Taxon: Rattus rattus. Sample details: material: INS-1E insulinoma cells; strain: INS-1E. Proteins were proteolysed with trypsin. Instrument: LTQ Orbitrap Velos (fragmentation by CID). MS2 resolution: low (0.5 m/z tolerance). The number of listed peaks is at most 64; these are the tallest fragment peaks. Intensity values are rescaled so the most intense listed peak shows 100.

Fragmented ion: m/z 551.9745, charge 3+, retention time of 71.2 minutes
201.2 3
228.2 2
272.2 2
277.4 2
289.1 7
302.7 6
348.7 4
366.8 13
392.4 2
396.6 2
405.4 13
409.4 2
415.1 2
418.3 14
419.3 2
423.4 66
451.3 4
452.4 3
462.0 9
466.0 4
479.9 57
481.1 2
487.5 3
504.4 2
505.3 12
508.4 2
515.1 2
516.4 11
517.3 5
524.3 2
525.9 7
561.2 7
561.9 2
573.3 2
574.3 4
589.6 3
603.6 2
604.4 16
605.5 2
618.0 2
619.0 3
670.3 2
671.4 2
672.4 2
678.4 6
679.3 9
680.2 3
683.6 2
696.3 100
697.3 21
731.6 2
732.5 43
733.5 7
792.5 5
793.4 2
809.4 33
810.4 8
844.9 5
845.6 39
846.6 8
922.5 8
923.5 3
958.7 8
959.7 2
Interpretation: [+304.2054]-SLVQIIYDENR 0.65; or [+304.2054]-SIVQIIYDENR 0.35
Measured neutral mass: 1652.902 Da
Peak identities, taking the likeliest candidate: y2 +NR (289.1), y3 +E (418.3), y5 +YD (696.3), y5²⁺ (348.7), y6 +I (809.4), y6²⁺ (405.4), y7 +I (922.5), y7²⁺ (462.0), y8²⁺ +Q (525.9), b1 +[+304.2054]-S (392.4), b2 +L (505.3), b3 +V (604.4), b4 +Q (732.5), b4²⁺ (366.8), b5 +I (845.6), b5²⁺ (423.4), b6 +I (958.7), b6²⁺ (479.9), b8²⁺ +YD (619.0), y2-NH3 (272.2), y5-H2O (678.4), y5-NH3 (679.3), y3 M+1 (419.3), b3 M+1 (605.5), y5-NH3 M+1 (680.2), y5 M+1 (697.3), b4 M+1 (733.5), y6 M+1 (810.4), b5 M+1 (846.6), y7 M+1 (923.5), b6 M+1 (959.7)